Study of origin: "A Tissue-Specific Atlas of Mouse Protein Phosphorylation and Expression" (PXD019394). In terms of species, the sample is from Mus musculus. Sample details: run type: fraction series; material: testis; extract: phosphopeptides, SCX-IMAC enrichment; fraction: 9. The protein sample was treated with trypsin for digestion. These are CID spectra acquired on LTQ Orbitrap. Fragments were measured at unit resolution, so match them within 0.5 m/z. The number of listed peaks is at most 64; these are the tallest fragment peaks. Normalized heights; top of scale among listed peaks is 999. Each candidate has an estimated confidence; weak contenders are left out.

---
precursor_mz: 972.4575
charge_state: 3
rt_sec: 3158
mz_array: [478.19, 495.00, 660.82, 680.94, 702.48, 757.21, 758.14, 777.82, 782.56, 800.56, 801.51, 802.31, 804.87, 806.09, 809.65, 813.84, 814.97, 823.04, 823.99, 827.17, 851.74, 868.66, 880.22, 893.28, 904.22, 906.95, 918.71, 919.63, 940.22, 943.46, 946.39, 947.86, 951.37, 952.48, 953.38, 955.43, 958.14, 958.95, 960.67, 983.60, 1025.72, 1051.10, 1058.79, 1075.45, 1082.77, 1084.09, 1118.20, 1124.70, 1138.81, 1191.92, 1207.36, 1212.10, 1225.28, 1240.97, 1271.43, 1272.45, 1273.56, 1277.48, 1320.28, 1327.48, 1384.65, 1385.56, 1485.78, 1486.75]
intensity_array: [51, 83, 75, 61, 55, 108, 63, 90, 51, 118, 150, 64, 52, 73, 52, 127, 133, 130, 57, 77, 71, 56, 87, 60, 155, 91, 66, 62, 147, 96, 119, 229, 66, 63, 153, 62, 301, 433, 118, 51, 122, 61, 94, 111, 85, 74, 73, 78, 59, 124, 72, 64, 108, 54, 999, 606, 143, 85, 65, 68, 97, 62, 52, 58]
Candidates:
- (carb)-YC(cam)AGWADKIHGQTIPSDGDIFTYTR [unlikely]
Precursor neutral mass: 2914.351 Da
Fragment ions: {"495.00": "b4", "800.56": "y6", "813.84": "b14-H2O²⁺", "823.04": "b14²⁺", "904.22": "y16²⁺ or y24³⁺", "955.43": "y8-NH3", "1058.79": "b19²⁺", "1082.77": "y19²⁺", "1118.20": "y20²⁺", "1271.43": "y11", "1272.45": "y11 isotope", "1384.65": "y12", "1385.56": "y12 isotope", "1485.78": "y13", "1486.75": "y13 isotope"}